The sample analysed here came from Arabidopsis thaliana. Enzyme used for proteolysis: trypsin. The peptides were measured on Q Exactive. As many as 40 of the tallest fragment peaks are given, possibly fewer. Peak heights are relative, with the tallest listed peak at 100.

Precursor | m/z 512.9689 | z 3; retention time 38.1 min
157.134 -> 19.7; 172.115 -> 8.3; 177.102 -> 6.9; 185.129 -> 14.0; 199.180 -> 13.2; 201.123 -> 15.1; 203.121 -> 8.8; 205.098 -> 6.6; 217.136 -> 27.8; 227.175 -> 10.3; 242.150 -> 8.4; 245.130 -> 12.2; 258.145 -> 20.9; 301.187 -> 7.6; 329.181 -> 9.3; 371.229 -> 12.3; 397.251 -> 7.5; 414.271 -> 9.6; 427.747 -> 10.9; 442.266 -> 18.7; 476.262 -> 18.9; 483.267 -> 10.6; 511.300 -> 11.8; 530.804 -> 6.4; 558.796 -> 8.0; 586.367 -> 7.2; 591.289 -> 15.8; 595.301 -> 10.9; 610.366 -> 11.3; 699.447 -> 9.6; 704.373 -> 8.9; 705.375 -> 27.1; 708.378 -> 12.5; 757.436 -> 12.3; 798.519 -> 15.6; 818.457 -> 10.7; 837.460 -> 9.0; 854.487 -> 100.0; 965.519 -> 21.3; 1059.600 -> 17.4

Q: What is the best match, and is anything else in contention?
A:
1. LASGLIQPFVNHLK (very high, 99%)

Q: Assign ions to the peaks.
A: 397.251 (y3), 511.300 (y4), 610.366 (y5), 757.436 (y6), 854.487 (y7), 427.747 (y7^2), 185.129 (b2), 329.181 (b4), 442.266 (b5), 837.460 (y7-NH3), 965.519 (y8-NH3), 483.267 (y8-NH3^2), 157.134 (a2), 301.187 (a4), 414.271 (a5), 199.180 (internal LI-CO), 227.175 (internal LI), 242.150 (internal IQ), 245.130 (internal PF), 258.145 (internal SGL), 371.229 (internal SGLI), 595.301 (internal PFVNH), 708.378 (internal PFVNHL)

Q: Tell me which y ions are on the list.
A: y3, y4, y5, y6 and y7.

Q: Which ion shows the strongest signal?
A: The peak at m/z 854.487 is the ion y7, which here means the last 7 residues (PFVNHLK), charge 1+.

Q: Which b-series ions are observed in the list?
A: b2, b4 and b5.